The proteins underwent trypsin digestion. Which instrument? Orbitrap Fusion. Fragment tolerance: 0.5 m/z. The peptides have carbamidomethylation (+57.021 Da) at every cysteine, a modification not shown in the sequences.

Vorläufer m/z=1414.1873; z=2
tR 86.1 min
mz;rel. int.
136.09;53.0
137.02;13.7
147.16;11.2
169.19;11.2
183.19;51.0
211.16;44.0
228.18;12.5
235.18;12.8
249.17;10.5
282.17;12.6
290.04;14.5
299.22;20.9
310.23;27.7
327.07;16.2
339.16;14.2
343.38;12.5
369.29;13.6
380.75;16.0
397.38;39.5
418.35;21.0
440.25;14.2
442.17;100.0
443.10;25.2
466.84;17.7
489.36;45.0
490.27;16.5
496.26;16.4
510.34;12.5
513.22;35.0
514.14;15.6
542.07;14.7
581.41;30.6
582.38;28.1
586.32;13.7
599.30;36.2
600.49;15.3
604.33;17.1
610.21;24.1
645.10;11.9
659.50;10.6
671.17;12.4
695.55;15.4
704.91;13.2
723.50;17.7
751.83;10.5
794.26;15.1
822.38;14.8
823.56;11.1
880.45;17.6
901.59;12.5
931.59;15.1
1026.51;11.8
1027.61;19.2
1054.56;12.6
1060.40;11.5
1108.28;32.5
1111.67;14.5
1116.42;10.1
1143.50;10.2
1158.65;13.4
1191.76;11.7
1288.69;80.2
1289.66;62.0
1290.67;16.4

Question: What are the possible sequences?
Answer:
1) YYDAPIVSSDIVTDPHSSLYDAGLTK (high, 99%)

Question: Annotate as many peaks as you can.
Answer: 147.16: y1 | 299.22: a2 | 327.07: b2 | 418.35: y4 | 442.17: b3 | 443.10: b3 M+1 | 489.36: y5 | 490.27: y5 M+1 | 513.22: b4 | 514.14: b4 M+1 | 586.32: y6-18 | 604.33: y6 | 610.21: b5 | 723.50: b6 | 822.38: b7 | 880.45: y8 | 1054.56: y10 | 1191.76: y11 | 1288.69: y12 | 1289.66: y12 M+1